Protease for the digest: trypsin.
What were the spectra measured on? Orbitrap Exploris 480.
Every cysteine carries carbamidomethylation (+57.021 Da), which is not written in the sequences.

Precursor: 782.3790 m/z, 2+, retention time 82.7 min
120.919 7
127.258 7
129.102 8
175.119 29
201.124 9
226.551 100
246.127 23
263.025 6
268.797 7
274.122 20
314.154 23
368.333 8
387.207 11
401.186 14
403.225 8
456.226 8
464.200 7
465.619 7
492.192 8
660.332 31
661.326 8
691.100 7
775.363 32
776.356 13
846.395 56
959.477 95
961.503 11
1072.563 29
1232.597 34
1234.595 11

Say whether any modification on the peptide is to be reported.
No, nothing to report.

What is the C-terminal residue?
Arginine, R.

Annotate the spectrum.
y1 +R at 175.12, y3 +ID at 403.23, y6 +AAD at 660.33, y7 +D at 775.36, y8 +A at 846.40, y9 +L at 959.48, y10 +I at 1072.56, y11 +C at 1232.60, b4 at 492.19, b3-H2O at 314.15, a4 at 464.20, internal SI at 201.12, internal IC-CO at 246.13, internal IC at 274.12, internal ICI at 387.21

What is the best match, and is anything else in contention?
MSICILADAADIDR
P(correct): 0.99

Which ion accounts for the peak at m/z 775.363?
Identity of m/z 775.363: y7 - the last 7 residues (DAADIDR), charge 1+.

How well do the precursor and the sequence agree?
Since the calculated m/z is 782.3789, the error works out to +0.1 ppm.

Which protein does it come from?
Ribosomal protein (DAEQUDRAFT_810705, A0A165R374, Daedalea quercina), residues 65 to 78 (not unique: other genes encoding it, 1).